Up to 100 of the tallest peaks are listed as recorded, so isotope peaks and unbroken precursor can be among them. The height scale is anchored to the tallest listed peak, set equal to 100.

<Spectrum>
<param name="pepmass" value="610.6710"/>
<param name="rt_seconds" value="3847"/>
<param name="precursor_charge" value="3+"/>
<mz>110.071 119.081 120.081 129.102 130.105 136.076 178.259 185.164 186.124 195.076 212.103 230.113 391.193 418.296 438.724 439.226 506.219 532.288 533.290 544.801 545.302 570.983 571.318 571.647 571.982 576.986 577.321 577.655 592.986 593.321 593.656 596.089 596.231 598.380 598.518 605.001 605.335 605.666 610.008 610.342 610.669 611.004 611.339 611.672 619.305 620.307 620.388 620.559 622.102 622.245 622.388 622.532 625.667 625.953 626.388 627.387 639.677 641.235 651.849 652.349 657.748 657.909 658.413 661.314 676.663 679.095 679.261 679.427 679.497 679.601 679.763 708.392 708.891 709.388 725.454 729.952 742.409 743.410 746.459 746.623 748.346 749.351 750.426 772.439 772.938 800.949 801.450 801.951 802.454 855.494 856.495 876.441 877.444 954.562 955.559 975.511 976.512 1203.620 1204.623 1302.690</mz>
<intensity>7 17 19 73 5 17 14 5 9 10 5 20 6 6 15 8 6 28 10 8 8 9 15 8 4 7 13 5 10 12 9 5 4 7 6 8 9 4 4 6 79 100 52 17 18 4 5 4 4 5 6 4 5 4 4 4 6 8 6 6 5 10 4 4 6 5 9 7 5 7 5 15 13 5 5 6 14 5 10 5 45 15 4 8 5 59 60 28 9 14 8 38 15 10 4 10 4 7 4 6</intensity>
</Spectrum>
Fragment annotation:
391.19 y3
506.22 y4
619.31 y5
748.35 y6
876.44 y7
438.72 y7²⁺
975.51 y8
544.80 y9²⁺
1203.62 y10
1302.69 y11
651.85 y11²⁺
708.39 y12²⁺
772.44 y13²⁺
800.95 y14²⁺
576.99 y15³⁺
230.11 b2
627.39 b6
742.41 b7
855.49 b8
954.56 b9
212.10 b2-H2O
605.00 precursor-NH3³⁺
610.67 precursor³⁺
186.12 internal-GK
439.23 y7²⁺+i
545.30 y9²⁺+i
577.32 y15³⁺+i
577.66 y15³⁺+2i
605.34 precursor-NH3³⁺+i
605.67 precursor-NH3³⁺+2i
611.00 precursor³⁺+i
611.34 precursor³⁺+2i
611.67 precursor³⁺+3i
620.31 y5+i
652.35 y11²⁺+i
708.89 y12²⁺+i
709.39 y12²⁺+2i
743.41 b7+i
749.35 y6+i
772.94 y13²⁺+i
801.45 y14²⁺+i
801.95 y14²⁺+2i
802.45 y14²⁺+3i
856.50 b8+i
877.44 y7+i
955.56 b9+i
976.51 y8+i
1204.62 y10+i
Hits:
#1 TQGKIVDLVKELDRDT (prob. 99%)
PTMs: none
Formula: C78H136N22O28
Intensity explained: 64%
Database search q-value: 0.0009
Protein: Alpha-1-antitrypsin (SERPINA1, P01009)

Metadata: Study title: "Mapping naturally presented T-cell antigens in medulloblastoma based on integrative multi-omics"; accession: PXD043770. The analysed material came from Homo sapiens. Conditions of this sample: material: brain tumor tissue; clinical group: medulloblastoma; extract: HLA class II immunoprecipitation (Tü39 and L243). A protease was not used on the sample before the peptides were measured. The spectra come from Orbitrap Fusion Lumos, and fragmentation was by HCD.